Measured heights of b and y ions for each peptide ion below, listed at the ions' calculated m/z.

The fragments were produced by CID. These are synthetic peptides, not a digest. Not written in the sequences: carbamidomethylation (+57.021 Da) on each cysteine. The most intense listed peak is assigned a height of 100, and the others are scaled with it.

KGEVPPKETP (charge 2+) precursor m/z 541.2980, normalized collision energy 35
186.124  3% = b2
217.118  12% = y2
256.147  1% = b5++
286.158  3% = y5++
304.674  1% = b6++
315.166  5% = b3
346.161  1% = y3
368.721  2% = b7++
384.219  1% = y7++
414.235  99% = b4
433.243  4% = b8++
448.740  1% = y8++
477.251  3% = y9++
483.766  100% = b9++
511.287  17% = b5
571.309  6% = y5
608.340  5% = b6
668.361  67% = y6
736.435  20% = b7
767.430  8% = y7
865.478  15% = b8
896.472  2% = y8
953.494  22% = y9
966.525  41% = b9

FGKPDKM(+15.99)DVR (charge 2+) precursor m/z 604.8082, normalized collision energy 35
175.119  3% = y1
205.097  1% = b2
274.187  92% = y2
332.676  1% = y5++
333.192  4% = b3
337.187  1% = b6++
389.214  1% = y3
390.189  1% = y6++
430.245  1% = b4
438.716  2% = y7++
468.218  1% = b8++
502.763  8% = y8++
517.752  1% = b9++
531.274  4% = y9++
536.250  2% = y4
545.272  10% = b5
664.345  11% = y5
673.367  2% = b6
779.372  1% = y6
820.402  1% = b7
876.424  42% = y7
935.429  100% = b8
1004.519  1% = y8
1034.498  2% = b9
1061.541  1% = y9

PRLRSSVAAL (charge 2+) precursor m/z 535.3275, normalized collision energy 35
203.139  11% = y2
254.161  13% = b2
274.176  4% = y3
305.693  3% = b5++
349.209  6% = b6++
367.245  4% = b3
373.245  1% = y4
398.743  6% = b7++
434.262  45% = b8++
460.277  8% = y5
469.780  100% = b9++
486.801  12% = y9++
523.346  6% = b4
547.309  1% = y6
610.378  2% = b5
697.410  1% = b6
703.410  5% = y7
796.479  2% = b7
816.494  24% = y8
867.516  3% = b8
938.553  5% = b9
972.595  2% = y9

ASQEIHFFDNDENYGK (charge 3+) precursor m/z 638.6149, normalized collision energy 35
184.102  1% = y3++
204.134  3% = y2
241.124  1% = y4++
287.135  1% = b3
305.645  1% = y5++
333.664  1% = b6++
363.159  1% = y6++
367.198  4% = y3
407.198  1% = b7++
416.178  7% = b4
420.180  6% = y7++
477.694  5% = y8++
480.732  17% = b8++
481.241  17% = y4
529.262  8% = b5
538.246  15% = b9++
551.228  4% = y9++
595.267  5% = b10++
610.283  20% = y5
624.762  9% = y10++
652.781  10% = b11++
666.321  5% = b6
693.291  14% = y11++
717.302  3% = b12++
725.310  13% = y6
749.833  19% = y12++
774.323  5% = b13++
813.389  4% = b7
814.355  71% = y13++
839.353  15% = y7
855.855  10% = b14++
878.384  100% = y14++
884.366  2% = b15++
921.900  18% = y15++
954.380  18% = y8
960.457  5% = b8
1075.484  4% = b9
1101.448  3% = y9
1189.527  1% = b10
1248.517  2% = y10
1304.554  1% = b11
1385.576  1% = y11
1433.597  1% = b12
1498.660  1% = y12
1547.640  1% = b13

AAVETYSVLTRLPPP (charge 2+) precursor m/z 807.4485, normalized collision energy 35
242.150  1% = b3
310.176  38% = y3
371.193  5% = b4
423.260  6% = y4
472.240  2% = b5
490.300  1% = y9++
571.832  2% = y10++
579.361  6% = y5
596.322  2% = b11++
622.356  1% = y11++
635.304  5% = b6
680.409  3% = y6
686.877  2% = y12++
701.390  19% = b13++
722.336  3% = b7
749.917  27% = b14++
793.493  5% = y7
821.404  1% = b8
892.561  1% = y8
934.488  1% = b9
979.594  1% = y9
1035.536  1% = b10
1142.657  1% = y10
1191.637  14% = b11
1243.704  1% = y11
1304.721  100% = b12
1372.747  1% = y12
1401.774  3% = b13
1498.826  1% = b14

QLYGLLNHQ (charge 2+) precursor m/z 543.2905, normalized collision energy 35
147.076  1% = y1
242.150  11% = b2
256.135  1% = y4++
284.135  10% = y2
312.677  1% = y5++
341.188  1% = y6++
398.178  40% = y3
405.213  9% = b3
422.719  47% = y7++
462.235  2% = b4
470.256  7% = b8++
479.261  2% = y8++
511.262  100% = y4
575.319  5% = b5
624.346  11% = y5
681.368  41% = y6
688.403  4% = b6
802.446  1% = b7
844.431  39% = y7
939.505  10% = b8
957.515  1% = y8

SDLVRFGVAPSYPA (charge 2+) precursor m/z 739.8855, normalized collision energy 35
316.150  2% = b3
350.171  7% = y3
388.208  2% = b7++
415.219  4% = b4
437.203  2% = y4
473.261  2% = b9++
532.780  3% = y10++
534.256  70% = y5
565.304  4% = b11++
571.320  10% = b5
582.314  3% = y11++
605.293  42% = y6
646.835  40% = b12++
695.362  83% = b13++
696.370  17% = y13++
704.361  25% = y7
718.388  27% = b6
761.383  4% = y8
775.410  4% = b7
874.478  48% = b8
908.451  9% = y9
945.515  100% = b9
1042.568  3% = b10
1064.552  10% = y10
1129.600  7% = b11
1163.621  3% = y11
1276.705  1% = y12
1292.663  70% = b12
1391.732  1% = y13

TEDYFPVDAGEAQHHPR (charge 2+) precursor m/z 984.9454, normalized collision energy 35
272.172  1% = y2
346.124  6% = b3
409.231  11% = y3
466.228  1% = y8++
501.747  3% = y9++
509.188  5% = b4
546.290  9% = y4
559.260  3% = y10++
608.794  1% = y11++
656.256  11% = b5
657.321  39% = y12++
674.348  7% = y5
730.855  23% = y13++
745.385  20% = y6
753.309  2% = b6
812.387  42% = y14++
849.363  1% = b15++
852.377  2% = b7
869.900  23% = y15++
874.428  6% = y7
931.449  22% = y8
934.422  1% = y16++
967.404  16% = b8
1002.486  73% = y9
1038.442  2% = b9
1095.463  1% = b10
1117.513  24% = y10
1216.582  7% = y11
1224.505  2% = b11
1295.543  4% = b12
1313.635  100% = y12
1423.601  1% = b13
1460.703  6% = y13
1560.660  11% = b14
1623.766  1% = y14
1697.719  22% = b15
1738.793  1% = y15
1794.772  1% = b16

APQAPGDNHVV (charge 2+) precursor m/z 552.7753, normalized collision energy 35
169.097  2% = b2
217.155  2% = y2
292.145  1% = y5++
297.156  15% = b3
354.214  2% = y3
368.193  44% = b4
369.182  27% = y7++
404.701  1% = y8++
444.702  47% = b9++
465.246  2% = b5
468.257  17% = y4
494.236  100% = b10++
517.257  42% = y10++
522.267  4% = b6
583.283  1% = y5
637.294  8% = b7
640.305  5% = y6
737.358  98% = y7
751.337  2% = b8
808.395  28% = y8
888.396  10% = b9
936.453  7% = y9
987.464  1% = b10
1033.506  1% = y10

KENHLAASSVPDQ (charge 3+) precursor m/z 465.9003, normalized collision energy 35
147.076  11% = y1
255.127  1% = b4++
258.145  1% = b2
262.103  3% = y2
311.669  1% = b5++
347.188  4% = b6++
359.156  69% = y3
372.188  1% = b3
382.706  1% = b7++
426.222  1% = b8++
458.225  5% = y4
469.738  1% = b9++
509.247  2% = b4
519.272  100% = b10++
545.257  6% = y5
567.799  7% = b11++
569.778  4% = y11++
622.331  1% = b5
625.312  73% = b12++
632.289  1% = y6
634.299  8% = y12++
693.368  1% = b6
703.326  1% = y7
764.405  1% = b7
774.363  1% = y8
851.437  1% = b8
887.447  1% = y9
938.469  1% = b9
1037.537  1% = b10

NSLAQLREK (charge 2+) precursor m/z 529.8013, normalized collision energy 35
202.082  10% = b2
273.174  1% = y4++
276.155  5% = y2
315.166  40% = b3
337.203  1% = y5++
372.722  5% = y6++
386.203  12% = b4
392.227  1% = b7++
429.264  54% = y7++
432.257  19% = y3
456.749  1% = b8++
472.780  39% = y8++
514.262  4% = b5
545.341  28% = y4
627.346  3% = b6
673.399  51% = y5
744.436  100% = y6
783.447  16% = b7
857.520  26% = y7
912.490  24% = b8
944.552  1% = y8

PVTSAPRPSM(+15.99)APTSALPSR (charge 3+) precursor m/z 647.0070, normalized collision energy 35
180.106  1% = y3++
197.128  3% = b2
262.151  1% = y2
272.166  1% = y5++
298.176  3% = b3
355.203  1% = b7++
359.204  2% = y3
366.206  1% = y7++
385.208  1% = b4
414.732  3% = y8++
447.246  1% = b9++
450.251  1% = y9++
456.245  6% = b5
472.288  2% = y4
520.763  1% = b10++
523.769  1% = y10++
543.325  1% = y5
553.298  1% = b6
556.282  3% = b11++
567.285  5% = y11++
615.811  3% = y12++
630.357  5% = y6
655.332  1% = b13++
693.862  1% = y13++
698.848  1% = b14++
709.399  2% = b7
731.405  2% = y7
734.367  2% = b15++
742.388  51% = y14++
777.906  10% = y15++
790.909  2% = b16++
806.452  1% = b8
821.422  20% = y16++
828.457  4% = y8
871.946  100% = y17++
882.951  1% = b18++
893.484  1% = b9
899.495  1% = y9
921.481  7% = y18++
1040.519  1% = b10
1046.530  1% = y10
1111.556  2% = b11
1133.562  1% = y11
1309.657  1% = b13
1386.716  1% = y13
1580.810  1% = b16

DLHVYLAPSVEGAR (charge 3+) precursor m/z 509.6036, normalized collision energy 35
152.092  1% = y3++
175.119  1% = y1
216.614  1% = y4++
229.118  1% = b2
233.126  1% = b4++
246.156  1% = y2
266.148  3% = y5++
303.178  9% = y3
309.664  1% = y6++
314.658  1% = b5++
358.190  80% = y7++
366.177  2% = b3
371.200  4% = b6++
393.709  5% = y8++
406.719  43% = b7++
432.220  31% = y4
450.251  1% = y9++
455.245  7% = b8++
465.246  7% = b4
498.761  20% = b9++
531.289  11% = y5
548.295  30% = b10++
581.317  1% = y11++
612.817  9% = b11++
618.321  5% = y6
628.309  23% = b5
641.327  2% = b12++
649.846  2% = y12++
676.846  3% = b13++
706.388  26% = y13++
715.373  16% = y7
741.393  12% = b6
786.410  1% = y8
812.430  100% = b7
899.495  1% = y9
909.483  1% = b8
996.515  1% = b9
1095.583  1% = b10